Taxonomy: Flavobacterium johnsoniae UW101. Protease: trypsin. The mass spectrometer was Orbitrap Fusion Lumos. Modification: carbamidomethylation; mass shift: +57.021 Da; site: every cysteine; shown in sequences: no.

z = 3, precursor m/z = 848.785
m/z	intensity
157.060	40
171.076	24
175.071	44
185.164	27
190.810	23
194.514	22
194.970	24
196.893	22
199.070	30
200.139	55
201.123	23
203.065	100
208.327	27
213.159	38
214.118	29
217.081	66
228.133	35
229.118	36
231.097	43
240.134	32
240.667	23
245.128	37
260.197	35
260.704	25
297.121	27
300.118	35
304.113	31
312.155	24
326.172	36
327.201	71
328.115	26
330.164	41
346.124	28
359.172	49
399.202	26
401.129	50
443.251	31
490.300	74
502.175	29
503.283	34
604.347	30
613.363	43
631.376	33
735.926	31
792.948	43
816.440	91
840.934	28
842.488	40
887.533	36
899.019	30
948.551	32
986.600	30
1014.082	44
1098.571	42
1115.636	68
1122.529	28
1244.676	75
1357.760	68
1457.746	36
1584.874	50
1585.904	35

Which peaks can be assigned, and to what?
260.197 (y2 +IK), 503.283 (y4 +EN), 631.376 (y5 +K), 887.533 (y7 +QK), 986.600 (y8 +V), 1115.636 (y9 +E), 1244.676 (y10 +E), 1357.760 (y11 +I), 735.926 (y12++ +L), 1584.874 (y13 +N), 792.948 (y13++), 842.488 (y14++ +V), 899.019 (y15++ +L), 948.551 (y16++ +V), 203.065 (b2 +SD), 304.113 (b3 +T), 613.363 (y5-H2O), 401.129 (b4-H2O), 502.175 (b5-H2O), 175.071 (a2), 312.155 (int. TEV-H2O), 327.201 (int. LVN), 328.115 (int. DTE-H2O), 330.164 (int. TEV), 346.124 (int. DTE), 443.251 (int. TEVL)

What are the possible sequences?
SDTDTEVLVNLIEEVQKKENIK, probability 99%

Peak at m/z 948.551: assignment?
That's y16++ at m/z 948.551, in other words the last 16 residues (VLVNLIEEVQKKENIK), charge 2+.